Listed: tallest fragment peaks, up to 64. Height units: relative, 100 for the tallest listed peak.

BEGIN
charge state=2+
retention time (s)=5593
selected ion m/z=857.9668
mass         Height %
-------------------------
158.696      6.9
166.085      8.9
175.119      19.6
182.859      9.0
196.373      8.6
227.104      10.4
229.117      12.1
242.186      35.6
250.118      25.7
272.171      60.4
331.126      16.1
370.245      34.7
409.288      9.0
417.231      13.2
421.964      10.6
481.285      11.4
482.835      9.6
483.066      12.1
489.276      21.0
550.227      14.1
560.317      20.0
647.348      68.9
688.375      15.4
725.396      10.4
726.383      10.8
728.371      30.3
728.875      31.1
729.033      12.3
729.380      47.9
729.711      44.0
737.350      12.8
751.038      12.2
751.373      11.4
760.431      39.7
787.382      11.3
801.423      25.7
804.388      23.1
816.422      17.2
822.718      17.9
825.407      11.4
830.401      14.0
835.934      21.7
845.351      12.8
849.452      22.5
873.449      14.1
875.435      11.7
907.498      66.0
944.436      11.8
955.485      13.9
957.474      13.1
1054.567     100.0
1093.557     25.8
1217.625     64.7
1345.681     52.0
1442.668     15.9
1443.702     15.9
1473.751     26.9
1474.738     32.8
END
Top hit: LKQQYFFISASVQR
Confidence in the match: almost certain
Error: -0.7 ppm
Bond coverage: 11 of 13
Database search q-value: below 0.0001
Interpreted peaks:
175.12,y1
242.19,b2
370.25,b3
489.28,y4
560.32,y5
647.35,y6
728.37,y12-H2O(2+)
728.88,y12-NH3(2+)
729.38,y12-NH3(2+)+i
760.43,y7
801.42,y13(2+)
849.45,precursor-NH3(2+)
907.50,y8
1054.57,y9
1217.63,y10
1345.68,y11
1473.75,y12

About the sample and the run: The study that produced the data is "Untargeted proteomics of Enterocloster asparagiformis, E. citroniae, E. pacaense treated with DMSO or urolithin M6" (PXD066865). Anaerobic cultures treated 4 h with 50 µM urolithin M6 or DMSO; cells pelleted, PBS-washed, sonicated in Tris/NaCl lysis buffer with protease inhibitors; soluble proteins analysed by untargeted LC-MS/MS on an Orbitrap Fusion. Experimental condition: material: cell lysate; treatment: vehicle (DMSO); time: 4 h. The protease used was trypsin. The instrument used was Orbitrap Fusion.